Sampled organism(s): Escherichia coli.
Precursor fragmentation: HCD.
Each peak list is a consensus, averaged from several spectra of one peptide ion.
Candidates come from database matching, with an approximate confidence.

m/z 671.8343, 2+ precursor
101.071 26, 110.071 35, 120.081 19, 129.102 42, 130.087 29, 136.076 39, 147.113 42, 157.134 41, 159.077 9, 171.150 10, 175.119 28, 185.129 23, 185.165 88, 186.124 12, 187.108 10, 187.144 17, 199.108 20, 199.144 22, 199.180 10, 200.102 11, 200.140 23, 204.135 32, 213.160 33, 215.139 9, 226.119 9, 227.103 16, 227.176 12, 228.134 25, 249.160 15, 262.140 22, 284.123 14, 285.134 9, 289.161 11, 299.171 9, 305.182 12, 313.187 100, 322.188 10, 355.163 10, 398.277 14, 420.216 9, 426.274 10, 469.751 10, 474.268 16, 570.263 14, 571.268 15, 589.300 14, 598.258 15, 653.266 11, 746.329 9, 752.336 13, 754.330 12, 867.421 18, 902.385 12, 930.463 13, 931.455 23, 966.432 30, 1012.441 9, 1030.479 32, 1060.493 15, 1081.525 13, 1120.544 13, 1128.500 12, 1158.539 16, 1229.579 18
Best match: LAQYIQQVDDK, carrying a sodium ion in place of a proton (+21.982 Da) at an undetermined site
Confidence: 0.99
Source protein: Chain length determinant protein (wzzB, P76372); Position in protein: 148-158; Organism: Escherichia coli
Labelled peaks:
101.071: imm(Q)
129.102: y1-H2O
130.087: y1-NH3
136.076: imm(Y)
147.113: y1
157.134: a2
185.129: b2
262.140: y2
313.187: b3
571.268: y9-NH3^2
754.330: y6
867.421: y7
1030.479: y8
1081.525: b9
1158.539: y9
1229.579: y10